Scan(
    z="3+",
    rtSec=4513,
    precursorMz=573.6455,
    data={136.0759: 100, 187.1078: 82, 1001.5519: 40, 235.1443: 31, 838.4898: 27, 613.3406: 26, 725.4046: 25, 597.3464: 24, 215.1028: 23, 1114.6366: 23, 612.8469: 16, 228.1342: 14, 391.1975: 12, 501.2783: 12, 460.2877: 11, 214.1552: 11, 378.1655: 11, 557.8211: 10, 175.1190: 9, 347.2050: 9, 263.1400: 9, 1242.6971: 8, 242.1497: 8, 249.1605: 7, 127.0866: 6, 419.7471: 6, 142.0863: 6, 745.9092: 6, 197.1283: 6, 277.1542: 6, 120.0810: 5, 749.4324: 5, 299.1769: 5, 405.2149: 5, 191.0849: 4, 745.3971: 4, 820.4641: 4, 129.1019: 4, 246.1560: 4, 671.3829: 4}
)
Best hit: DVYVQLYLQHLTAR
ID confidence: confident, 99%
PTMs: none
Formula: C79H123N21O22
Mass error: -0.3 ppm
Share of listed intensity explained: 92%
Backbone bonds with an ion: 12 of 13
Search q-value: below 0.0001
Organism: Homo sapiens
Residues the ladder does not order: D1-V2
Fragment assignments: 136.0759 immonium Y, 187.1078 a2, 1001.5519 y8, 235.1443 internal-VY-CO, 838.4898 y7, 613.3406 y10-NH3^2, 725.4046 y6, 597.3464 y5, 215.1028 b2, 1114.6366 y9, 612.8469 y10-H2O^2, 228.1342 internal-VQ, 391.1975 internal-YVQ, 501.2783 y8^2, 460.2877 y4, 214.1552 internal-QL-CO, 378.1655 b3, 557.8211 y9^2, 175.1190 y1, 347.2050 y3, 263.1400 internal-VY, 1242.6971 y10, 242.1497 internal-QL, 249.1605 internal-LY-CO, 419.7471 y7^2, 277.1542 internal-LY, 299.1769 y5^2, 405.2149 internal-QLY, 246.1560 y2, 671.3829 y11^2

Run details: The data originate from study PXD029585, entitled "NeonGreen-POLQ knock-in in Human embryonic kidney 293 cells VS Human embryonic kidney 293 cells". This one is from Homo sapiens. The protein sample was treated with trypsin for digestion. Tandem mass spectra were obtained on Orbitrap Exploris 480 by means of HCD fragmentation.